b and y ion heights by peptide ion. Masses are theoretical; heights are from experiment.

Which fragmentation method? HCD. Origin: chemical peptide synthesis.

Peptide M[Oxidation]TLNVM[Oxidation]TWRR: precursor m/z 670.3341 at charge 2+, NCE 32
175.119, 100 <y1>
249.090, 37 <b2>
546.293, 20 <y8++>
362.174, 16 <b3>
476.217, 15 <b4>
596.816, 14 <y9++>
575.286, 12 <b5>
618.347, 11 <y4>
765.382, 8 <y5>
517.299, 6 <y3>
1091.578, 6 <y8>

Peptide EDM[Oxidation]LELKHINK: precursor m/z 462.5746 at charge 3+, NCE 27
497.806, 100 <y8++>
376.742, 63 <y6++>
441.264, 55 <y7++>
511.299, 48 <y4>
571.324, 38 <y9++>
256.153, 34 <y4++>
628.837, 27 <y10++>
261.156, 25 <y2>
374.240, 24 <y3>
620.306, 21 <b10++>
147.113, 20 <y1>
320.200, 16 <y5++>
752.478, 11 <y6>
639.394, 11 <y5>
881.520, 7 <y7>
392.112, 4 <b3>
245.077, 4 <b2>
505.196, 2 <b4>
563.284, 2 <b9++>

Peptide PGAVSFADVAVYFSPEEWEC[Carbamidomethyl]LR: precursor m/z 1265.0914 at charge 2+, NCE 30
745.352, 100 <b8>
226.119, 87 <b3>
1515.657, 85 <y11>
1205.526, 66 <y9>
1118.494, 62 <y8>
325.187, 62 <b4>
1352.594, 60 <y10>
1685.763, 42 <y13>
915.457, 36 <b10>
1614.726, 34 <y12>
763.356, 27 <y5>
630.325, 26 <b7>
844.420, 26 <b9>
155.081, 25 <b2>
412.219, 25 <b5>
1014.525, 24 <b11>
892.398, 19 <y6>
175.119, 17 <y1>
448.234, 16 <y3>
559.287, 15 <b6>
577.276, 11 <y4>
1784.831, 10 <y14>
1899.858, 5 <y15>
1177.589, 4 <b12>

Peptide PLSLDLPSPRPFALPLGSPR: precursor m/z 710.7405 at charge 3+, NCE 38
802.967, 100 <y15++>
960.539, 76 <y18++>
746.425, 61 <y14++>
211.144, 39 <b2>
298.176, 27 <b3>
1017.081, 24 <y19++>
860.481, 24 <y16++>
1054.604, 18 <y10>
526.287, 14 <b5>
626.362, 14 <y6>
917.023, 13 <y17++>
175.119, 10 <y1>
654.383, 9 <y12++>
272.172, 7 <y2>
697.899, 4 <y13++>
416.225, 4 <y4>
529.309, 3 <y5>
739.446, 3 <y7>
527.806, 3 <y10++>
313.685, 3 <y6++>
957.552, 2 <y9>

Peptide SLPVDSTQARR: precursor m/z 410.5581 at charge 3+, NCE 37
359.701, 100 <y6++>
175.119, 69 <y1>
466.749, 56 <y8++>
417.215, 53 <y7++>
515.275, 36 <y9++>
201.123, 11 <b2>
833.422, 6 <y7>
718.395, 4 <y6>
316.185, 4 <y5++>

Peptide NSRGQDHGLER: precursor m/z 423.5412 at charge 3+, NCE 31
474.267, 100 <y4>
658.290, 55 <b6>
306.167, 30 <y5++>
175.119, 25 <y1>
398.178, 17 <b7++>
426.689, 16 <b8++>
417.246, 15 <y3>
611.326, 12 <y5>
577.787, 11 <y10++>
456.220, 10 <y8++>
543.263, 7 <b5>
304.162, 7 <y2>
726.353, 3 <y6>
483.231, 3 <b9++>
547.752, 2 <b10++>
358.183, 2 <b3>
534.271, 2 <y9++>
363.680, 2 <y6++>
415.205, 2 <b4>

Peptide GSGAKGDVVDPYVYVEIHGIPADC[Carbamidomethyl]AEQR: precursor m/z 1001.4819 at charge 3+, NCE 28
946.405, 100 <y8>
1116.510, 63 <y10>
1116.523, 63 <y19++>
1059.489, 60 <y9>
1253.569, 39 <y11>
886.427, 36 <b10>
1059.010, 28 <y18++>
663.288, 27 <y5>
627.288, 16 <y11++>
972.479, 14 <b19++>
672.331, 14 <b8>
303.178, 14 <y2>
1029.021, 13 <b20++>
1245.611, 12 <b13>
273.119, 12 <b4>
623.309, 12 <b13++>
771.400, 11 <b9>
1366.653, 11 <y12>
573.263, 10 <b7>
492.243, 9 <b11++>
1495.696, 8 <y13>
1301.616, 8 <y23++>
573.775, 8 <b12++>
1146.543, 8 <b12>
704.841, 8 <b14++>
175.119, 7 <y1>
401.214, 7 <b5>
943.968, 7 <b18++>
879.417, 6 <y15++>
458.236, 6 <b6>
1749.869, 5 <b17>
778.315, 4 <y6>
818.896, 4 <b16++>
1166.057, 4 <y20++>
1408.674, 4 <b14>
754.375, 4 <b15++>
683.830, 4 <y12++>
1636.785, 4 <b16>
928.952, 3 <y16++>
202.082, 3 <b3>
1594.764, 3 <y14>
849.352, 3 <y7>
1757.828, 2 <y15>
748.352, 2 <y13++>
1507.743, 2 <b15>
1215.592, 2 <y21++>
797.886, 1 <y14++>
432.220, 1 <y3>